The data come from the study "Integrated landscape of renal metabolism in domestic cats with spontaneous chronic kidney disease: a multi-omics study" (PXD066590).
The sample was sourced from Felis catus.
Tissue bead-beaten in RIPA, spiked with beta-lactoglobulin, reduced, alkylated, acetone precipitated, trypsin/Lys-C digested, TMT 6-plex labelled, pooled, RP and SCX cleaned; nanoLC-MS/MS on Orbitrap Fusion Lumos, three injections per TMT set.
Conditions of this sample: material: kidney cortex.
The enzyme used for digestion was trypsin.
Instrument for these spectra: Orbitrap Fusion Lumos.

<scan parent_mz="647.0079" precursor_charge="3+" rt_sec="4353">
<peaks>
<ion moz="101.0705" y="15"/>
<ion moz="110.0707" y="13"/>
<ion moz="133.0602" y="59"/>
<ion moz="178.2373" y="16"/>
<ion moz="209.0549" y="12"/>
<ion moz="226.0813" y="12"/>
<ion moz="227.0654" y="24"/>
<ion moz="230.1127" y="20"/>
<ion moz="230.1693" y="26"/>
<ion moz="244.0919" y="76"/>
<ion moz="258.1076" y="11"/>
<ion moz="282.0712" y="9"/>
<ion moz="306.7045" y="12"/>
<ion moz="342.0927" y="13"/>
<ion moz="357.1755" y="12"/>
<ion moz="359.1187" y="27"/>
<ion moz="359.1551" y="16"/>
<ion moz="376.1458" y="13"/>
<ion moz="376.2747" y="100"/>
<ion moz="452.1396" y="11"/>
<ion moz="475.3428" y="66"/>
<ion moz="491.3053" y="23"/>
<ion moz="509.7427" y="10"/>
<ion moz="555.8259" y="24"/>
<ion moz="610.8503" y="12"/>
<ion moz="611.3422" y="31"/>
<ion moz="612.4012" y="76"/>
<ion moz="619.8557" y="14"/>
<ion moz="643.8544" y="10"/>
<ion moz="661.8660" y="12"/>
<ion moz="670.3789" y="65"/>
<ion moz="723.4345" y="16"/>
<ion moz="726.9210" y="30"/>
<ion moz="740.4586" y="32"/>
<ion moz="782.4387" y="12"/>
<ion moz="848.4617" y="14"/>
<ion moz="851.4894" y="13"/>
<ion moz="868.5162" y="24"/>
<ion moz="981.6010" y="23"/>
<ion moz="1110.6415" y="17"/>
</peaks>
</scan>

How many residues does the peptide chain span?
Residue count: 14.

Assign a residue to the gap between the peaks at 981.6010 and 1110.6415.
Between the peaks lies a gap of 129.0405, matching glutamate (E), for which the residue mass is 129.0426.

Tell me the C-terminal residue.
Residue: lysine (K).

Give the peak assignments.
ion	m/z
y1+	376.2747
b2+	244.0919
y3+	612.4012
y2+	475.3428
y9++	670.3789
y4+	740.4586
y8-NH3++	611.3422
y10++	726.9210
b3+	359.1187
whole tag	230.1693
y7++	555.8259
b2-NH3+	227.0654
y5+	868.5162
y6+	981.6010
y6++	491.3053
internal-TQ	230.1127
y7+	1110.6415
internal-TQE	359.1551
y4-NH3+	723.4345
immonium Q	101.0705
y8++	619.8557
y12++	848.4617
b3-NH3+	342.0927
y5-NH3+	851.4894
immonium H	110.0707
y3++	306.7045
b2-H2O+	226.0813
y11-NH3++	782.4387
y9-NH3++	661.8660
internal-DQL	357.1755
y8-H2O++	610.8503
internal-QE	258.1076

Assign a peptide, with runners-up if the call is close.
DQDQLTQELQQHVK(tmt)
Match confidence: secure

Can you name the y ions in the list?
y1, y2, y3, y4, y5, y6, y7, y8, y9, y10 and y12.

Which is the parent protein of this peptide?
medium-chain acyl-CoA ligase (ACSM1, A0ABI7Z394), residues 525 to 538.

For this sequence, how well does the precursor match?
That is an error of +0.5 ppm, since the calculated m/z is 647.0076.